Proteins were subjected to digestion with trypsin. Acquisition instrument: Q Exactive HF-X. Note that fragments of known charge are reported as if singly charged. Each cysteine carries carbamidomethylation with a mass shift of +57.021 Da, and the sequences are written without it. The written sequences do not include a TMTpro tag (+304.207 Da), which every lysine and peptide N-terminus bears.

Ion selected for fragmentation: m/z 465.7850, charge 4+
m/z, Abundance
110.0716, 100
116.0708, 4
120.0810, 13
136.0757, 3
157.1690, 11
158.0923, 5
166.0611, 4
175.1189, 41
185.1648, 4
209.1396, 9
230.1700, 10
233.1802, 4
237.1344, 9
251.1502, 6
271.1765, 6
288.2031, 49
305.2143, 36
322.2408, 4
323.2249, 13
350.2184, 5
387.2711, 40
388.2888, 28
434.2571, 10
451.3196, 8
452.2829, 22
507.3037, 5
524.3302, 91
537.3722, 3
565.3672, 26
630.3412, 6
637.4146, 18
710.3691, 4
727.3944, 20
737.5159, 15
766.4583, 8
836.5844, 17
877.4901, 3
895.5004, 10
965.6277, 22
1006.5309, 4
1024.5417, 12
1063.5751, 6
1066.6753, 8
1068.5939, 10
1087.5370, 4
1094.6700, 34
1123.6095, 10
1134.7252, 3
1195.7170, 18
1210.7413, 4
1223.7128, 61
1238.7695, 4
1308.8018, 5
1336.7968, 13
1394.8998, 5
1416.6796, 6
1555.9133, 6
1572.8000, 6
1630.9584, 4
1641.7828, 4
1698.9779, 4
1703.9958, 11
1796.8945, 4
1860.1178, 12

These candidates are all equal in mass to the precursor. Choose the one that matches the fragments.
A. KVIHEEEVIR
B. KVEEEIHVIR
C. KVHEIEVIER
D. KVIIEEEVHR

B, i.e. KVEEEIHVIR.

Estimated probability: 99%
Interpreted peaks:
ion	m/z
H immonium	110.0716
y1-17	158.0923
y1	175.1189
HV-28 internal	209.1396
HV internal	237.1344
IH internal	251.1502
y2-17	271.1765
y2	288.2031
cleaved tag	305.2143
IHV internal	350.2184
y3	387.2711
y4-17	507.3037
y4	524.3302
y5	637.4146
b1	737.5159
y6	766.4583
b2	836.5844
y7-18	877.4901
y7	895.5004
b3	965.6277
y8-18	1006.5309
y8	1024.5417
a4	1066.6753
b4	1094.6700
y9	1123.6095
a5	1195.7170
b5	1223.7128
a6	1308.8018
b6	1336.7968
precursor	1860.1178